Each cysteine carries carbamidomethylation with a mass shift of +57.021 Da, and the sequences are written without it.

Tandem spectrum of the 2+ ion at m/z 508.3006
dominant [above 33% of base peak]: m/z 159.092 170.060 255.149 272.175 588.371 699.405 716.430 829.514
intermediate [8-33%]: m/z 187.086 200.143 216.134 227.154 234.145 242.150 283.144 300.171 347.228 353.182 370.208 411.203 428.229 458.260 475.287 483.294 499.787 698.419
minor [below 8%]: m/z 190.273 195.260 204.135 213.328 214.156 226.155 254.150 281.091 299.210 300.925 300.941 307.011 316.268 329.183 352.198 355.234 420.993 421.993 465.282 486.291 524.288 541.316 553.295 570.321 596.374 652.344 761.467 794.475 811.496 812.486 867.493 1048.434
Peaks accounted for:
234.15 → y2
347.23 → y3
475.29 → y4
588.37 → y5
716.43 → y6
829.51 → y7
300.17 → b2
428.23 → b3
541.32 → b4
216.13 → y2-H2O
458.26 → y4-NH3
698.42 → y6-H2O
699.41 → y6-NH3
811.50 → y7-H2O
812.49 → y7-NH3
411.20 → b3-NH3
524.29 → b4-NH3
652.34 → b5-NH3
272.18 → a2
499.79 → precursor-NH3++
214.16 → int LQ-CO
242.15 → int LQ
329.18 → int QIS
355.23 → int LQL
370.21 → int QLQ
483.29 → int LQLQ
159.09 → imm W
Suggested sequence: WLQLQISK
Probability: 0.99
PTMs: none
Share of listed intensity explained: 70%
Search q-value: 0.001
Precursor neutral mass: 1014.587 Da

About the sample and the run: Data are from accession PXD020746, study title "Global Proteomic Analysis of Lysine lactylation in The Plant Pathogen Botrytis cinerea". The sample: organism: Botrytis cinerea; strain: B05.10; material: mycelium; genotype: wild type; medium: YEPD; extract: anti-lactyllysine enriched tryptic peptides. Digestion enzyme: trypsin. The spectra come from Q Exactive HF, and fragmentation was by HCD.